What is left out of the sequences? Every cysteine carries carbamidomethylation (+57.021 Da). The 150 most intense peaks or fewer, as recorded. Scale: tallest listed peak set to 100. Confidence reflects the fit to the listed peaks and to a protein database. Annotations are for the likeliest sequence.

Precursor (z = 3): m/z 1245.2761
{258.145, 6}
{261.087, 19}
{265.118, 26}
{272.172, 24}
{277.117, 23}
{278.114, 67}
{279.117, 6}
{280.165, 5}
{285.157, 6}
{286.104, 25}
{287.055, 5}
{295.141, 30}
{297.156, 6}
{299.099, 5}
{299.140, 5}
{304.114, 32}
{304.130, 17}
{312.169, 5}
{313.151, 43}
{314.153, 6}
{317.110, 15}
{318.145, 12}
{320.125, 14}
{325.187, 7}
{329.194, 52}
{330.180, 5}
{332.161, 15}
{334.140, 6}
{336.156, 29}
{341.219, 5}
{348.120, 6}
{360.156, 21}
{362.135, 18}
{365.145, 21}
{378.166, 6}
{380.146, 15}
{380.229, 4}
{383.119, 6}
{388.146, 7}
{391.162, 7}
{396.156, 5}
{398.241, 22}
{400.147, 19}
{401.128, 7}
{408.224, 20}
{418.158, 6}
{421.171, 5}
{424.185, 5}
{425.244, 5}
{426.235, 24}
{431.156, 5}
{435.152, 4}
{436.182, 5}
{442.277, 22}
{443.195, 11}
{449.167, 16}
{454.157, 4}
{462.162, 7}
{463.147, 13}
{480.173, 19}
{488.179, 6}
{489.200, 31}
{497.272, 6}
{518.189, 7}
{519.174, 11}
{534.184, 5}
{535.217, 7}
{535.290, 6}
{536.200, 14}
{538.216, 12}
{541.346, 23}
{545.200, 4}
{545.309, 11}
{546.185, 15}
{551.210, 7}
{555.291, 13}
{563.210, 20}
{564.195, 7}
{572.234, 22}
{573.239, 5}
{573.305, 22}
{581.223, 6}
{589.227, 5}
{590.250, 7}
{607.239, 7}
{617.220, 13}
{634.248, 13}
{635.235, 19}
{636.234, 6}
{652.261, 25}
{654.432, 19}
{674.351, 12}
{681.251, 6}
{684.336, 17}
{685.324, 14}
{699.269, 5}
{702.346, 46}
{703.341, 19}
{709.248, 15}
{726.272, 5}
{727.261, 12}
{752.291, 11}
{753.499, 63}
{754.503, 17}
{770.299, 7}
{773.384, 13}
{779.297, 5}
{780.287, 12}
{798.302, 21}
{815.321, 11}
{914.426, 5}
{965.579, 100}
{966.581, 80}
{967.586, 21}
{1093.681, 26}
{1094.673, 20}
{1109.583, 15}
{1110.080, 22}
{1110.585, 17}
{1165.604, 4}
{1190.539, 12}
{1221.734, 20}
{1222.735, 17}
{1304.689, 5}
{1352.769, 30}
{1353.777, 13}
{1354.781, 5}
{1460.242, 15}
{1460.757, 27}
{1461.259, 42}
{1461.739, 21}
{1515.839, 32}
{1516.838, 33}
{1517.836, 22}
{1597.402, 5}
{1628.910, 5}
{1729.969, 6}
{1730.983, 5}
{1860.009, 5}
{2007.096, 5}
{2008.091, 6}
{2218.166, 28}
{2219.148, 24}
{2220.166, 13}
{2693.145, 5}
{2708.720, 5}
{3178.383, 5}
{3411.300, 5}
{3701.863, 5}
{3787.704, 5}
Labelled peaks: 272.172 -> y2 | 329.194 -> y3 | 442.277 -> y4 | 541.346 -> y5 | 654.432 -> y6 | 753.499 -> y7 | 965.579 -> y9 | 1093.681 -> y10 | 1221.734 -> y11 | 1352.769 -> y12 | 1515.839 -> y13 | 1628.910 -> y14 | 1729.969 -> y15 | 2218.166 -> y19 | 1109.583 -> y19(2+) | 1460.242 -> y26(2+) | 278.114 -> b2 | 365.145 -> b3 | 480.173 -> b4 | 581.223 -> b5 | 815.321 -> b7 | 312.169 -> y3-NH3 | 261.087 -> b2-NH3 | 348.120 -> b3-NH3 | 462.162 -> b4-H2O | 463.147 -> b4-NH3 | 563.210 -> b5-H2O | 564.195 -> b5-NH3 | 726.272 -> b6-H2O | 727.261 -> b6-NH3 | 798.302 -> b7-NH3 | 258.145 -> int. GSL | 265.118 -> int. TY | 277.117 -> int. FE | 286.104 -> int. SDT-H2O | 297.156 -> int. APAG | 299.099 -> int. NSD-H2O | 304.114 -> int. SDT | 313.151 -> int. PAGS | 317.110 -> int. NSD | 318.145 -> int. TYA-H2O | 332.161 -> int. YAP | 336.156 -> int. TYA | 360.156 -> int. PDF | 362.135 -> int. DTY-H2O | 378.166 -> int. FET | 380.146 -> int. DTY | 418.158 -> int. NSDT | 426.235 -> int. PAGSL | 489.200 -> int. FEPD | 573.305 -> int. PAGSLF | 590.250 -> int. PDFET | 279.117 -> b2 13C | 314.153 -> int. PAGS 13C | 754.503 -> y7 13C | 966.581 -> y9 13C | 967.586 -> y9 13C2 | 1110.080 -> y19(2+) 13C | 1110.585 -> y19(2+) 13C2 | 1222.735 -> y11 13C | 1353.777 -> y12 13C | 1354.781 -> y12 13C2 | 1516.838 -> y13 13C | 1517.836 -> y13 13C2 | 1730.983 -> y15 13C
Best hit: YNSDTYAPAGSLFEPDFETIYMQKPDVIVIGPR (0.95)
Modified residues: none; Theoretical neutral mass: 3732.8022 Da; Mass error: +1.2 ppm; Cleavages seen: 19 of 32

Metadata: The sample was sourced from Vibrio anguillarum. Enzyme: trypsin. MS2 spectra: HCD, acquired on Q Exactive.